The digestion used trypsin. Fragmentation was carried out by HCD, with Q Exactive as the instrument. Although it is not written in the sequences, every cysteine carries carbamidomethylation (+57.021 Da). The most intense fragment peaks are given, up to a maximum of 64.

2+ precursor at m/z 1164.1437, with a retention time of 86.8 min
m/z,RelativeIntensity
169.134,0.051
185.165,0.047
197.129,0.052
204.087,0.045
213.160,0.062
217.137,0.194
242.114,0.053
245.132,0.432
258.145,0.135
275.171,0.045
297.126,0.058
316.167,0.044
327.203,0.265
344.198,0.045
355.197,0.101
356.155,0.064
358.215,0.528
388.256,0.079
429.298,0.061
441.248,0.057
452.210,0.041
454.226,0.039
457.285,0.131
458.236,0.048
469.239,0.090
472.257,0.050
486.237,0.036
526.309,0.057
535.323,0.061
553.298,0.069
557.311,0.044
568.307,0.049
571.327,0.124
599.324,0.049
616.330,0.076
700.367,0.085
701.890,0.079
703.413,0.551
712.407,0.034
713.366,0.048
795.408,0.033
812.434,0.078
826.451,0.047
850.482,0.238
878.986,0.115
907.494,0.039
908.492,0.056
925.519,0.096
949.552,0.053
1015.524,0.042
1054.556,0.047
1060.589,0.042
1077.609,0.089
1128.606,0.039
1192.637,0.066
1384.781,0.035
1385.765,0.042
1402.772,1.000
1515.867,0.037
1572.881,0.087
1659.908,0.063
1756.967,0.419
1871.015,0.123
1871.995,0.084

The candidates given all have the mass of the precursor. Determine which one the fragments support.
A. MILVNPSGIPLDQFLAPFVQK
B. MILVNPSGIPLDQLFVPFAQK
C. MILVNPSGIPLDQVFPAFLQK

Answer: C

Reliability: 0.99
Labelled peaks:
- y(12), 1402.77
- y(6), 703.41
- b(3), 358.22
- b(2), 245.13
- y(16), 1756.97
- internal-LVN, 327.20
- y(7), 850.48
- a(2), 217.14
- y(2)-NH3, 258.15
- b(4), 457.29
- b(5), 571.33
- y(17), 1871.02
- y(16)(2+), 878.99
- internal-PSGI, 355.20
- b(9), 925.52
- y(9), 1077.61
- y(14), 1572.88
- internal-PLDQVF, 700.37
- y(3), 388.26
- y(12)(2+), 701.89
- b(8), 812.43
- internal-PLDQV, 553.30
- y(10), 1192.64
- internal-NPSG, 356.16
- y(15), 1659.91
- internal-LV, 213.16
- y(4), 535.32
- b(9)-NH3, 908.49
- internal-PSG, 242.11
- y(8), 949.55
- internal-QVFP, 472.26
- internal-LV-CO, 185.17
- internal-VFP, 344.20
- y(2), 275.17
- internal-PAFLQ, 557.31
- internal-FPA, 316.17
- y(9)-NH3, 1060.59
- y(13), 1515.87
- b(8)-NH3, 795.41